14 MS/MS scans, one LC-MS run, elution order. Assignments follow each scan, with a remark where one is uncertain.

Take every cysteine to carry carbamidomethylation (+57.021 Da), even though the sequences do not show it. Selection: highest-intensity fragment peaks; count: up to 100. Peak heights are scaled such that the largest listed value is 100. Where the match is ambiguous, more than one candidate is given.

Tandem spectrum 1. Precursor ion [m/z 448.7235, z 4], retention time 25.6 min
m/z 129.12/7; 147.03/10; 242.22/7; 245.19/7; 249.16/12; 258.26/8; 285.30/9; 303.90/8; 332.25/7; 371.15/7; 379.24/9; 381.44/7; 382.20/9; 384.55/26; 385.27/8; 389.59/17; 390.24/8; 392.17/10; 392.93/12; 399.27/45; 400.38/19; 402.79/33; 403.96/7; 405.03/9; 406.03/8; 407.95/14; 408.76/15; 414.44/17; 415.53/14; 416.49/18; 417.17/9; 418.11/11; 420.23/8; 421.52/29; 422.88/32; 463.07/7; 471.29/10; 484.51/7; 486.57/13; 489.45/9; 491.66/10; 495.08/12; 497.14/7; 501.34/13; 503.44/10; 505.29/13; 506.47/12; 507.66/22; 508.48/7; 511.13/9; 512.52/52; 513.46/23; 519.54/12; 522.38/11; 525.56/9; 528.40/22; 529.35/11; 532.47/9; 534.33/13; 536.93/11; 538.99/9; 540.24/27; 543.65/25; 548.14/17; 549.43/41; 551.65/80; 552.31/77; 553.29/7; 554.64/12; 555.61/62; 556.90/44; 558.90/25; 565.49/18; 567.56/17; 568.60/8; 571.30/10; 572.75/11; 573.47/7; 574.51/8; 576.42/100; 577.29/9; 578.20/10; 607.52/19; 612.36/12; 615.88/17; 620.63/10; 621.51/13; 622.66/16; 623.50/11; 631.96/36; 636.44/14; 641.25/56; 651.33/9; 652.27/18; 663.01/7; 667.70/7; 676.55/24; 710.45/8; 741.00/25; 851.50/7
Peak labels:
* 147.03 = y1 +K
* 552.31 = y4 +EFE
* 851.50 = y7 +NGK
* 576.42 = y9^2 +HY
* 285.30 = b2 +RQ
* 399.27 = b3 +N
* 512.52 = b4 +L
* 471.29 = b7^2 +EHY
* 528.40 = b8^2 +N
* 556.90 = b9^2 +G
* 549.43 = b13^3
* 258.26 = y2-18
* 371.15 = a3
* 641.25 = b5 or y10^2
* 513.46 = b4 isotope
* 553.29 = y4 isotope
Interpretation: RQNLEHYNGKEFEK [almost certain]

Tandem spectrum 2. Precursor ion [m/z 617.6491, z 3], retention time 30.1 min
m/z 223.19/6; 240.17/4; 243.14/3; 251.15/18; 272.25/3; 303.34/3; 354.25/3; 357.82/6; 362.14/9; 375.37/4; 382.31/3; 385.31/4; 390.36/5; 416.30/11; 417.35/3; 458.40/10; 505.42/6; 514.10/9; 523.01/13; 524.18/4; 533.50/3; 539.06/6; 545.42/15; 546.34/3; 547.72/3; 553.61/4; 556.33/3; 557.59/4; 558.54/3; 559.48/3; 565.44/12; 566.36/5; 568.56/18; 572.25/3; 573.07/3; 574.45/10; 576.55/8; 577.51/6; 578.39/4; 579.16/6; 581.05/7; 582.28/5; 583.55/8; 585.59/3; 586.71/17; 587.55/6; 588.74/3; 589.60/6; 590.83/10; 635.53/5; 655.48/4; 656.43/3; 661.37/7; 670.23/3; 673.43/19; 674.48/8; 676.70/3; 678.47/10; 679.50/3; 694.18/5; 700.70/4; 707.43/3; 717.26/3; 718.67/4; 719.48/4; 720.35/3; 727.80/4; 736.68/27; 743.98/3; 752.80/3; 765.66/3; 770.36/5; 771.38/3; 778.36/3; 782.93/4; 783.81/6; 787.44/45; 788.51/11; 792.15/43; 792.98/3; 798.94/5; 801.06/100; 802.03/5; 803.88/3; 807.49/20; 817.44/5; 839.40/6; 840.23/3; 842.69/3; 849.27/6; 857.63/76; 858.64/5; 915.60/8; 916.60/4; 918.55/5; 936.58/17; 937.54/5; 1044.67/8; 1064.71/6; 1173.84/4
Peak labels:
* 303.34 = y2 +QR
* 416.30 = y3 +L
* 545.42 = y4 +E
* 673.43 = y5 +Q
* 787.44 = y6 +N
* 915.60 = y7 +K
* 458.40 = y7^2
* 1044.67 = y8 +E
* 523.01 = y8^2
* 736.68 = y12^2
* 801.06 = y13^2 +E
* 857.63 = y14^2 +L
* 251.15 = b2 +HL
* 565.44 = b5 +EGQ
* 678.47 = b6 +L
* 807.49 = b7 +E
* 936.58 = b8 +E
* 1064.71 = b9 +K
* 655.48 = y5-18
* 514.10 = y8-18^2
* 792.15 = y13-18^2
* 661.37 = b6-17
* 918.55 = b8-18
* 417.35 = y3 isotope
* 546.34 = y4 isotope
* 566.36 = b5 isotope
* 674.48 = y5 isotope
* 679.50 = b6 isotope
* 788.51 = y6 isotope
* 916.60 = y7 isotope
* 937.54 = b8 isotope
Interpretation: HLEGQLEEKNQELQR [almost certain]

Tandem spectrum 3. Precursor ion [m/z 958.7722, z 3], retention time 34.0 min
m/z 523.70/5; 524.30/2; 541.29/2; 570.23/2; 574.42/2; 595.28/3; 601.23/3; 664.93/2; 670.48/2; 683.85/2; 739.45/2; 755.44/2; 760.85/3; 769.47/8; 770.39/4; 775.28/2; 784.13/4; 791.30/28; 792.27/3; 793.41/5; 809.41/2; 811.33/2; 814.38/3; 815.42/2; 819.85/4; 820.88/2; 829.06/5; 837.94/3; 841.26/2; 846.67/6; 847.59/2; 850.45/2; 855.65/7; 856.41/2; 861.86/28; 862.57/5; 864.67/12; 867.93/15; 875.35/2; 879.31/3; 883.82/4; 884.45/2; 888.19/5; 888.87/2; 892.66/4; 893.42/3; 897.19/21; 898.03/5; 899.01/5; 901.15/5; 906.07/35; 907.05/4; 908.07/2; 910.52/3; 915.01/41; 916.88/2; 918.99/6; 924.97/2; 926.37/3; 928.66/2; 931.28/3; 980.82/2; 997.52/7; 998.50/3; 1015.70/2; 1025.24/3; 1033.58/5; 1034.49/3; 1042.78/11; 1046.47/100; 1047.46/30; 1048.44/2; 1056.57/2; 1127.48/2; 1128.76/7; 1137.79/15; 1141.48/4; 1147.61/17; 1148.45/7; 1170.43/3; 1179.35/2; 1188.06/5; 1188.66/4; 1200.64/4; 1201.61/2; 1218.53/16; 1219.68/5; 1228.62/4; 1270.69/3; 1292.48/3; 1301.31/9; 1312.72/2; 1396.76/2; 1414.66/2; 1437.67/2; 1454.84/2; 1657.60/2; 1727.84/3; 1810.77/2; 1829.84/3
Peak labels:
* 595.28 = y6
* 791.30 = y8 +PV
* 862.57 = y9 +A
* 1046.47 = y11 +PS
* 1147.61 = y12 +T
* 1218.53 = y13 +A
* 916.88 = y20^2
* 1137.79 = y24^2
* 1188.06 = y25^2 +T
* 1301.31 = y27^2 +PE
* 601.23 = b6
* 1141.48 = b11
* 1270.69 = b12 +E
* 1414.66 = b14 +GS
* 793.41 = b16^2 +NG
* 829.06 = b17^2 +A
* 1727.84 = b18 +A
* 864.67 = b18^2
* 915.01 = b19^2 +T
* 1042.78 = b22^2 +PSA
* 1200.64 = y13-18
* 861.86 = y27-18^3
* 906.07 = b19-18^2
* 792.27 = y8 isotope
* 1047.46 = y11 isotope
* 1148.45 = y12 isotope
* 1201.61 = y13-18 isotope
* 1219.68 = y13 isotope
Interpretation: GSEPETPSEKVEGSNGAATPSAPVCGSGSK [almost certain]

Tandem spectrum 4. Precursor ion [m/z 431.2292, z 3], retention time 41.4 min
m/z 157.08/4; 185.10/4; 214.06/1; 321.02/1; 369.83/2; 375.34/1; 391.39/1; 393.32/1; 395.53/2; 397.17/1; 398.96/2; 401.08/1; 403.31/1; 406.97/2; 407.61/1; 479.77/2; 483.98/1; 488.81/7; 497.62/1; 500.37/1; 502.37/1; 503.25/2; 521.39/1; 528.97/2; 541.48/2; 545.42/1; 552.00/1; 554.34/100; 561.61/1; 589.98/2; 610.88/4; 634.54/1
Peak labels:
* 488.81 = y8^2
* 554.34 = y9^2 +M
* 610.88 = y10^2 +L
* 185.10 = b2 +AL
* 157.08 = a2
Interpretation: ALMECALEVKK [highly likely]

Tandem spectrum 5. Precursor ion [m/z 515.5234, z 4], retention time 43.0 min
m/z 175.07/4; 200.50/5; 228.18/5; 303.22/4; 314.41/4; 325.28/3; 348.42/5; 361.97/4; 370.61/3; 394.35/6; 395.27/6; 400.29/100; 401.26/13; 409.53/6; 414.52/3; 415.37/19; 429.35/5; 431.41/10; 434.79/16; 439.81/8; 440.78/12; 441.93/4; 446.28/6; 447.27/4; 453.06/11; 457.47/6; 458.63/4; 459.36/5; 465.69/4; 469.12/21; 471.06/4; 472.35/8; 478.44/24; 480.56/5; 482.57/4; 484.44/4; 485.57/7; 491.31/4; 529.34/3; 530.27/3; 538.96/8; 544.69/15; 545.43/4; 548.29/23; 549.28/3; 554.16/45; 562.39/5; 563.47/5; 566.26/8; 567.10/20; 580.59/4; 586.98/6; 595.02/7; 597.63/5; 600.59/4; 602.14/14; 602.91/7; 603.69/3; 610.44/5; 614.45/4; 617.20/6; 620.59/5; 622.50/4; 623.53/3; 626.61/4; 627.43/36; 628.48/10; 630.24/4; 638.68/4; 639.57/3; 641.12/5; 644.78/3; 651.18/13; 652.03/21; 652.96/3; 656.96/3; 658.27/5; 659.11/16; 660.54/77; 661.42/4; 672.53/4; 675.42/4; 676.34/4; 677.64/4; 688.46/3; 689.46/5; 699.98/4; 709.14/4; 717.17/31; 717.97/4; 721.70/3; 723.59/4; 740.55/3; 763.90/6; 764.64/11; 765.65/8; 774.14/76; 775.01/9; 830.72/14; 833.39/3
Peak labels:
* 175.07 = y1 +R
* 303.22 = y2 +Q
* 400.29 = y3 +P
* 627.43 = y5 +NL
* 660.54 = b11^2
* 440.78 = b11^3
* 717.17 = b12^2 +I
* 774.14 = b13^2 +N
* 830.72 = b14^2 +L
* 554.16 = b14^3
* 544.69 = y9^2 or b9^2
* 401.26 = y3 isotope
* 628.48 = y5 isotope
Interpretation: KNKNDFKPDTMINLPQR [almost certain]

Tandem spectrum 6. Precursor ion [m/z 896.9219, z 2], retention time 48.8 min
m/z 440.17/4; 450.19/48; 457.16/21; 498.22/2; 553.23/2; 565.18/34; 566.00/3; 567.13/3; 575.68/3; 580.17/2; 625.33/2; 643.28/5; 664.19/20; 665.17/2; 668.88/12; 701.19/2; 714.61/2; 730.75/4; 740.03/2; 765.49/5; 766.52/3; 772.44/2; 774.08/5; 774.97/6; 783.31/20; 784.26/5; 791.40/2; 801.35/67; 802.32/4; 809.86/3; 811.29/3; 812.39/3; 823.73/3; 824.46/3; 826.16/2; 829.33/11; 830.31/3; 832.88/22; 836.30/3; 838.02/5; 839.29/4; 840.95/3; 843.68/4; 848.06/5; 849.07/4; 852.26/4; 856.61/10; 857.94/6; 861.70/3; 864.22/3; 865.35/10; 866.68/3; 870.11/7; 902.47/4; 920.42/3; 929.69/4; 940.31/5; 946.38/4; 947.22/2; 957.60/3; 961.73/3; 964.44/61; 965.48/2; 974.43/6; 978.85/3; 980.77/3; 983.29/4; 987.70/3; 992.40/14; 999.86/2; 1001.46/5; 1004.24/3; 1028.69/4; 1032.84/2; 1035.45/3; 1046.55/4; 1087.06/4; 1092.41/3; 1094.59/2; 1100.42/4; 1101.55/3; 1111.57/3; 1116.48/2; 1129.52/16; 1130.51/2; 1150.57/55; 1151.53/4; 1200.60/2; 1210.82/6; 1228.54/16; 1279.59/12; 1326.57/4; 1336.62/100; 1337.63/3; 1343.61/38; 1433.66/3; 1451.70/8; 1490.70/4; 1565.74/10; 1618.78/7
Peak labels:
* 450.19 = y3 +FQR
* 565.18 = y4 +D
* 664.19 = y5 +V
* 801.35 = y6 +H
* 964.44 = y7 +Y
* 1150.57 = y8 +W
* 1279.59 = y9 +E
* 1336.62 = y10 +G
* 668.88 = y10^2
* 1451.70 = y11 +D
* 1565.74 = y12 +N
* 832.88 = y13^2 +V
* 457.16 = b4
* 643.28 = b6 +GE
* 829.33 = b7 +W
* 992.40 = b8 +Y
* 1129.52 = b9 +H
* 1228.54 = b10 +V
* 1343.61 = b11 +D
* 1490.70 = b12 +F
* 1618.78 = b13 +Q
* 946.38 = y7-18
* 1433.66 = y11-18
* 440.17 = b4-17
* 625.33 = b6-18
* 811.29 = b7-18
* 812.39 = b7-17
* 974.43 = b8-18
* 1111.57 = b9-18
* 1326.57 = b11-17
* 1200.60 = a10
* 783.31 = y12^2 or y6-18
* 566.00 = y4 isotope
* 665.17 = y5 isotope
* 802.32 = y6 isotope
* 830.31 = b7 isotope
* 947.22 = y7-18 isotope
* 965.48 = y7 isotope
* 1130.51 = b9 isotope
* 1151.53 = y8 isotope
* 1337.63 = y10 isotope
Interpretation: KVNDGEWYHVDFQR [almost certain]

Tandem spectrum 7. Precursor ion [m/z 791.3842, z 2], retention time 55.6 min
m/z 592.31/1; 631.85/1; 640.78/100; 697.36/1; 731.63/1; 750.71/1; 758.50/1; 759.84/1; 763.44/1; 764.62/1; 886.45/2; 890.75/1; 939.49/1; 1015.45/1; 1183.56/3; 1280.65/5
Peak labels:
* 1183.56 = y11
* 1280.65 = y12 +P
* 640.78 = y12^2
Interpretation: MGIPPAETEAYFGAK [highly likely]

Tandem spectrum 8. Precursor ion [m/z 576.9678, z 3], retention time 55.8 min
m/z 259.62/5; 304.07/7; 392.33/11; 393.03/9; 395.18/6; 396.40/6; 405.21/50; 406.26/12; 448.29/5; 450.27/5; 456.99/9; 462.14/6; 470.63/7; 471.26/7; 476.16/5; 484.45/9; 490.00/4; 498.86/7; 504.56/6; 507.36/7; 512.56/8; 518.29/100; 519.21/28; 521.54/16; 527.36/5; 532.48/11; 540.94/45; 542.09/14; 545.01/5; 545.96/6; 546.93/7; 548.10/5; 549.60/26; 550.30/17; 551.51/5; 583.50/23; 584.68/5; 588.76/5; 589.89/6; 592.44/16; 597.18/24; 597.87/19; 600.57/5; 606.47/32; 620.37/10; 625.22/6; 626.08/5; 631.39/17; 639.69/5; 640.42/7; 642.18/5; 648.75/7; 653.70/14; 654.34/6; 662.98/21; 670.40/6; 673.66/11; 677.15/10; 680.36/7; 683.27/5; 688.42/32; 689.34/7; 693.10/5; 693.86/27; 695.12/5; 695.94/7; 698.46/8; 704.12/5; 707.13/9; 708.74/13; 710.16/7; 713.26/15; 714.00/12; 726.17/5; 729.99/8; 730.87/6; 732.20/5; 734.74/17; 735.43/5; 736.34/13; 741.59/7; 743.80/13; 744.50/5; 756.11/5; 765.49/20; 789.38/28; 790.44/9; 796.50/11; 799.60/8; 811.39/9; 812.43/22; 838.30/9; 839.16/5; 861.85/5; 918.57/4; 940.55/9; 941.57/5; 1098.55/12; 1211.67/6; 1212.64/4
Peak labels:
* 1098.55 = y9
* 1211.67 = y10 +L
* 606.47 = y10^2
* 670.40 = y11^2 +K
* 734.74 = y12^2 +E
* 518.29 = b4
* 631.39 = b5 +L
* 714.00 = b12^2
* 549.60 = b9^2 or y9^2
* 519.21 = b4 isotope
Interpretation: IM[+15.9949]EKLTSDYDTLKR [about even]

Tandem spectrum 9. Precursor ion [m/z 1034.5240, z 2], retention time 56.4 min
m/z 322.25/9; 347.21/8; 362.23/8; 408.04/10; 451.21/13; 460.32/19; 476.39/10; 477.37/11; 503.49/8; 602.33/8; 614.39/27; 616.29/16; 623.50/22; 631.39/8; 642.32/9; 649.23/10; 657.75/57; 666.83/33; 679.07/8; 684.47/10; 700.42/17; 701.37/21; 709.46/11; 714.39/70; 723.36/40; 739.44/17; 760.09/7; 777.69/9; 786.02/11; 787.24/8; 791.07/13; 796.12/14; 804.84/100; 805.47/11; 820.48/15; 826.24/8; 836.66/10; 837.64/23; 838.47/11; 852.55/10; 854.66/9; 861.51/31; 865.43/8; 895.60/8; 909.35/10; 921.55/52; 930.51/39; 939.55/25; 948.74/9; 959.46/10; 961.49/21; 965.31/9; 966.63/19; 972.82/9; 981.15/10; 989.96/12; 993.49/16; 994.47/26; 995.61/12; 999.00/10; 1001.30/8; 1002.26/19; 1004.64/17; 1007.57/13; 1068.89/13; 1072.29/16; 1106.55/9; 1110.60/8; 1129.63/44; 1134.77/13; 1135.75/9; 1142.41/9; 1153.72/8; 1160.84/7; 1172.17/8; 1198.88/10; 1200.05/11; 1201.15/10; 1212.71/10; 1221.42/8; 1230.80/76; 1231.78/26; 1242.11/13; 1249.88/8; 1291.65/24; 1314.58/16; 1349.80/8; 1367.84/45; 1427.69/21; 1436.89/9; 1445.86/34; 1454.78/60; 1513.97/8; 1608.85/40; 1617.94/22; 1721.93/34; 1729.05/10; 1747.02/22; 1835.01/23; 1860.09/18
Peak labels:
* 347.21 = y3 +LSK
* 460.32 = y4 +I
* 623.50 = y5 +Y
* 837.64 = y7 +TL
* 966.63 = y8 +E
* 1129.63 = y9 +Y
* 1230.80 = y10 +T
* 1367.84 = y11 +H
* 1454.78 = y12 +S
* 1617.94 = y13 +Y
* 1747.02 = y14 +E
* 1860.09 = y15 +L
* 930.51 = y15^2
* 322.25 = b3 +AHL
* 451.21 = b4 +E
* 614.39 = b5 +Y
* 701.37 = b6 +S
* 838.47 = b7 +H
* 939.55 = b8 +T
* 666.83 = b11^2 +YET
* 1445.86 = b12 +L
* 723.36 = b12^2
* 1608.85 = b13 +Y
* 1721.93 = b14 +I
* 861.51 = b14^2
* 1835.01 = b15 +L
* 1349.80 = y11-18
* 1436.89 = y12-18
* 820.48 = b7-18
* 921.55 = b8-18
* 1427.69 = b12-18
* 1231.78 = y10 isotope
Interpretation: AHLEYSHTYETLYILSK [almost certain]

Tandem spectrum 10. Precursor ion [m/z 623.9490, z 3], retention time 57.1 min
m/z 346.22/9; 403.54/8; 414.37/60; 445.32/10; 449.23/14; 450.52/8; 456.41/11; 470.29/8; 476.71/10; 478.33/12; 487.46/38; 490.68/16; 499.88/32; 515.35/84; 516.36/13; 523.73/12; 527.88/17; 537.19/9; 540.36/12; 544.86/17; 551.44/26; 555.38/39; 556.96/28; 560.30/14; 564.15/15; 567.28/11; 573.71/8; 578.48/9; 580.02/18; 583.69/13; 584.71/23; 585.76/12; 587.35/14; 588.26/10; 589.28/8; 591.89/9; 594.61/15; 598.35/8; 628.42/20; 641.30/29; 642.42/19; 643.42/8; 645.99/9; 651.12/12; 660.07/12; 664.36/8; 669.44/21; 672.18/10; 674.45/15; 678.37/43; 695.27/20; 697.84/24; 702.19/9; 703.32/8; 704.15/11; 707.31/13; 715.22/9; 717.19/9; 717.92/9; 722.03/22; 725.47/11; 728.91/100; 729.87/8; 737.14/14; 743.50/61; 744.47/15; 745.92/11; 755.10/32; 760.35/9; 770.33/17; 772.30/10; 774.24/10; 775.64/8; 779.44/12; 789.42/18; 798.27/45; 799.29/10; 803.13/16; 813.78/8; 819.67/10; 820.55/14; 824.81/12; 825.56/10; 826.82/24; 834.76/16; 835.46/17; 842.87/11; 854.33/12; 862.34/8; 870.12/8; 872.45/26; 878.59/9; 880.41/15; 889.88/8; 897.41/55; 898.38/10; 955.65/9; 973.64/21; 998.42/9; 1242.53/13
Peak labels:
* 414.37 = y4
* 515.35 = y5 +T
* 628.42 = y6 +L
* 743.50 = y7 +D
* 872.45 = y8 +E
* 973.64 = y9 +T
* 487.46 = y9^2
* 755.10 = y13^2
* 798.27 = b6
* 897.41 = b7 +V
* 998.42 = b8 +T
* 499.88 = b8^2
* 1242.53 = b10 +ED
* 678.37 = b11^2 +L
* 728.91 = b12^2 +T
* 862.34 = b15^2 +PGL
* 725.47 = y7-18
* 555.38 = b9-18^2
* 770.33 = a6
* 516.36 = y5 isotope
* 744.47 = y7 isotope
* 799.29 = b6 isotope
* 898.38 = b7 isotope
Interpretation: SCNCEFVTEDLTPGLK [almost certain]

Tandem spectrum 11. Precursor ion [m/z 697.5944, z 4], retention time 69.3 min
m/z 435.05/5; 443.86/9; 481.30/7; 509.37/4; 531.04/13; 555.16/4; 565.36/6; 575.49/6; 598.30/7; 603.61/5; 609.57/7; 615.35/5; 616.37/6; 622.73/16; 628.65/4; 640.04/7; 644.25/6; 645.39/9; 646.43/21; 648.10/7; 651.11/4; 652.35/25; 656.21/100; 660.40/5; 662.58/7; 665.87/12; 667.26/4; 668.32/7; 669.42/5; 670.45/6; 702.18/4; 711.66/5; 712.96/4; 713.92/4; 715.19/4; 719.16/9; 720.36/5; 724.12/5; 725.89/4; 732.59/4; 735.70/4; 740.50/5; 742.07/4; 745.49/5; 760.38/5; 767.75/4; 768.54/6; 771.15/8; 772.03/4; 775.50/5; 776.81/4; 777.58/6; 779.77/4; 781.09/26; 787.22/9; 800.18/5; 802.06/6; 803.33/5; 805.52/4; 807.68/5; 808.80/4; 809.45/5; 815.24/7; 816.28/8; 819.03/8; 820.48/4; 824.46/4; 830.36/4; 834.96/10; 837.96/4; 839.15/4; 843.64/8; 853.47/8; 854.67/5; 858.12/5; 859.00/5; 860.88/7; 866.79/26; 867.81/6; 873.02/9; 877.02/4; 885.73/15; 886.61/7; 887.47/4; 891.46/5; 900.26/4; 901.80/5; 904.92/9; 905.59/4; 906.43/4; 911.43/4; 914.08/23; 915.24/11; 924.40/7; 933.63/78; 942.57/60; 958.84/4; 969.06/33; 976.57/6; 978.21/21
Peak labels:
* 805.52 = y7
* 834.96 = y15^2
* 885.73 = y16^2 +T
* 914.08 = y17^2 +G
* 942.57 = y18^2 +G
* 978.21 = y19^2 +A
* 719.16 = y21^3 +SI
* 787.22 = y23^3 +GF
* 873.02 = y26^3 +SGL
* 969.06 = y19-18^2
* 665.87 = b15-18^2
* 933.63 = y18-18^2 or a11
Interpretation: GNSGLGFSIAGGTDNPHIGDDPSIFITK [almost certain]

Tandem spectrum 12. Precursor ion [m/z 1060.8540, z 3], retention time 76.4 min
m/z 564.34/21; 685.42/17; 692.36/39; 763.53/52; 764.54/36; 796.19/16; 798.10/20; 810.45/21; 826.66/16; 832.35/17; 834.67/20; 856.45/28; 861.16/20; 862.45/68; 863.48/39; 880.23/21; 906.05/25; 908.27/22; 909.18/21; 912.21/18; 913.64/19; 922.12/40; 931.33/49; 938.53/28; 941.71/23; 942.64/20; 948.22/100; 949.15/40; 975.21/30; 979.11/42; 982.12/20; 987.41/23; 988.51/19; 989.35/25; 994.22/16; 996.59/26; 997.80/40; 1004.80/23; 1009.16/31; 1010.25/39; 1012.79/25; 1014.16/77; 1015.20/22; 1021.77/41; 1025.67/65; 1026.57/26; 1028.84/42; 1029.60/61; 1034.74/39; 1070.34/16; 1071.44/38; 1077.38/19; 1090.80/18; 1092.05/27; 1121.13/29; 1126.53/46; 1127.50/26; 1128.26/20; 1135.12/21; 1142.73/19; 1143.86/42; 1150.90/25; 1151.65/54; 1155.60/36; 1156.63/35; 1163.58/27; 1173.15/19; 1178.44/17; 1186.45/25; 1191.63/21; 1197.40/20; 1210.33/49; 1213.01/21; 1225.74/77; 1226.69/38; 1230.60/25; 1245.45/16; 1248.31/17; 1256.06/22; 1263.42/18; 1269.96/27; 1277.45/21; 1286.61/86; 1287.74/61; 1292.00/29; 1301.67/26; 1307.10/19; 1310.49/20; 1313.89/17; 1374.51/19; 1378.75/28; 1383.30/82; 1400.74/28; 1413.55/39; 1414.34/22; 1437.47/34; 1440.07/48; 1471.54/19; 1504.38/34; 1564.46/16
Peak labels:
* 564.34 = y4
* 692.36 = y5 +Q
* 763.53 = y6 +A
* 862.45 = y7 +V
* 1025.67 = y8 +Y
* 1126.53 = y9 +T
* 1225.74 = y10 +V
* 948.22 = y16^2
* 1071.44 = y18^2 +DM
* 1186.45 = y20^2 +MV
* 1413.55 = y24^2
* 810.45 = b7
* 1155.60 = b10 +MVD
* 1286.61 = b11 +M
* 922.12 = b16^2
* 863.48 = y7 isotope
* 1026.57 = y8 isotope
* 1127.50 = y9 isotope
* 1226.69 = y10 isotope
* 1287.74 = b11 isotope
Interpretation: LLEPEDIMVDMPDEQSIVTYVAQFLER [almost certain]

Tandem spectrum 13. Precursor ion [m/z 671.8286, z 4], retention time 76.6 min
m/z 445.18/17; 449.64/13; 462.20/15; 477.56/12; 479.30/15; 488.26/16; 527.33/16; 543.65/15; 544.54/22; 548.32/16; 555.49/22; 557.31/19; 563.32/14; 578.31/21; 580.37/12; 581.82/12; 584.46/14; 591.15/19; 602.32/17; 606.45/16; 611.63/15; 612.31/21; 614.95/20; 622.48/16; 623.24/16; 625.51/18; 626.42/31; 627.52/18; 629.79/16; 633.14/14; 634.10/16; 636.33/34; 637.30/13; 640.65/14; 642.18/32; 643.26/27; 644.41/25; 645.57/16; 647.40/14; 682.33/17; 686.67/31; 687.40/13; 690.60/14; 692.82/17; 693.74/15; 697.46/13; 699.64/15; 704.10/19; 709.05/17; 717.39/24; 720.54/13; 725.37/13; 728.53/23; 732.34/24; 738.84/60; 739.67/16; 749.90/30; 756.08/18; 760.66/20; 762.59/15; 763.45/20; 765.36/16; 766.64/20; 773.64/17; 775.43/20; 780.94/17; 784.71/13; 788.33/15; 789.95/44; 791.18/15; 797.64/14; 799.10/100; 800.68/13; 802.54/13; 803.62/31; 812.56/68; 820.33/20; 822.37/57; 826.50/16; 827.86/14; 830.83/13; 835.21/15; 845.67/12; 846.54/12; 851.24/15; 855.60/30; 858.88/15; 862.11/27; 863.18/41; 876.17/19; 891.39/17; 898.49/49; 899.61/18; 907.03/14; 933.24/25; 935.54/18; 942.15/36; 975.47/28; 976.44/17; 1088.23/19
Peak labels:
* 591.15 = y5
* 765.36 = y7 +SS
* 822.37 = y8 +G
* 935.54 = y9 +L
* 717.39 = y14^2
* 799.10 = y15^2 +Y
* 855.60 = y16^2 +L
* 975.47 = b9
* 462.20 = y4 or b4
* 976.44 = b9 isotope
Interpretation: ECDGLTDALLYVIQSALGSSEIDSK [highly likely]

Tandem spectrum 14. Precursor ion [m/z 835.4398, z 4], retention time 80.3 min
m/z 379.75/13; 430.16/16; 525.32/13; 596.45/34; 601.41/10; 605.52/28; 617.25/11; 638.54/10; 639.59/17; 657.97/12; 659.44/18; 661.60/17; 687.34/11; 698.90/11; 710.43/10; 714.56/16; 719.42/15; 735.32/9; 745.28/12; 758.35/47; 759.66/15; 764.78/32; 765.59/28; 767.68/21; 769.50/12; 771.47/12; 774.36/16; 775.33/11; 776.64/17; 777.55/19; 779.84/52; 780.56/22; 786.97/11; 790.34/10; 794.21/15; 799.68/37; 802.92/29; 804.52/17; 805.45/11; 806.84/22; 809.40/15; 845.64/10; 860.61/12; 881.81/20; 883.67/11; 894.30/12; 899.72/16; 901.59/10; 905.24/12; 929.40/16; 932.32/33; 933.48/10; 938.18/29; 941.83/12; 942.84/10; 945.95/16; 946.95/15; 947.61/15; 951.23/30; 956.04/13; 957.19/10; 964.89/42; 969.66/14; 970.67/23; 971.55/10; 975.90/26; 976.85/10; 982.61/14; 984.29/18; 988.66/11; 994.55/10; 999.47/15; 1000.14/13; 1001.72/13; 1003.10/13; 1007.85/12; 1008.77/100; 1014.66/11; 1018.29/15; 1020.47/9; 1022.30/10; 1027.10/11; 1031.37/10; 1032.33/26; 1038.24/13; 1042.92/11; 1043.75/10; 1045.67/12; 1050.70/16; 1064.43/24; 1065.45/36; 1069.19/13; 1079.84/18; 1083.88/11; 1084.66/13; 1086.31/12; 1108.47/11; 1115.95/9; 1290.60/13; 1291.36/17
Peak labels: no ion series assigned
Interpretation: no confident match

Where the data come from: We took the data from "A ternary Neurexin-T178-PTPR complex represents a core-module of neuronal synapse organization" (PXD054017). Organisms in this study: Mus musculus and Rattus norvegicus. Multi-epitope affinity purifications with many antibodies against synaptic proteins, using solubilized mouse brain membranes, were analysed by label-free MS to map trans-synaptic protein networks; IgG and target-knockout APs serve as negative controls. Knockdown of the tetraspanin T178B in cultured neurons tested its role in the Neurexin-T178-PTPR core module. Experimental condition: material: brain membrane fraction; treatment: affinity purification with anti-NRX1A; method: Orbitrap Elite, CID top10. Digestion: trypsin. The fragments were produced by CID. Fragment m/z values are accurate only to about 0.5.